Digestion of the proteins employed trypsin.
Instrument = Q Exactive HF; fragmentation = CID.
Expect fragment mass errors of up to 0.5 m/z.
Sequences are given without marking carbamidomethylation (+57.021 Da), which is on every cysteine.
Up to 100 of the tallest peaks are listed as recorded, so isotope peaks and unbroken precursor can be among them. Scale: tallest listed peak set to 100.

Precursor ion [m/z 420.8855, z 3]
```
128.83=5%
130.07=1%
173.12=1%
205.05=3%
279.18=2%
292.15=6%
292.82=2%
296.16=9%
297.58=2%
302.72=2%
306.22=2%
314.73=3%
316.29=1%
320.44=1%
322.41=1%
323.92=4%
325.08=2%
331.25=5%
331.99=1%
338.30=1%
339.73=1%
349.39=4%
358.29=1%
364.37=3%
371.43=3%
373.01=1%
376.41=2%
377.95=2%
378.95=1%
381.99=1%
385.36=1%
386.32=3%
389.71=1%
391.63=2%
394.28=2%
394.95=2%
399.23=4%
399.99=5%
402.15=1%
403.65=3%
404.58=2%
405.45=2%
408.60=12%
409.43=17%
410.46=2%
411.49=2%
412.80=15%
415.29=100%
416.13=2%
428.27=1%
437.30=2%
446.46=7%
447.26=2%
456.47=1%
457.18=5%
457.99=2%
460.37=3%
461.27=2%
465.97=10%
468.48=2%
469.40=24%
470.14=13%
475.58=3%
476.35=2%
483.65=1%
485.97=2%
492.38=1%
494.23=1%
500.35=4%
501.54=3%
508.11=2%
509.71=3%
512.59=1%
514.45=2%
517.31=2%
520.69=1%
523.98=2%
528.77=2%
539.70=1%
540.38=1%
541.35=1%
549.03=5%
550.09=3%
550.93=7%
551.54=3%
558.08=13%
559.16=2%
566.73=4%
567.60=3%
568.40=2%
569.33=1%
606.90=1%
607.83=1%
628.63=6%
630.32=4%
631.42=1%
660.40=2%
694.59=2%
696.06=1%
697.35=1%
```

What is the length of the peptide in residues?
10 residues in total.

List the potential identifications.
CYLKLHDSPK - confident

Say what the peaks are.
331.25 y3, 292.15 y5 2+, 412.80 y7 2+, 469.40 y8 2+, 550.93 y9 2+, 408.60 b6 2+, 465.97 b7 2+, 558.08 b9 2+, 296.16 a2, 415.29 parent-H2O 3+

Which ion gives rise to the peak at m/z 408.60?
The ion at m/z 408.60 is b6 2+, corresponding to the first 6 residues (CYLKLH), charge 2+.

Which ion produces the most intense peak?
m/z 415.29 = parent-H2O 3+; the whole peptide after loss of water.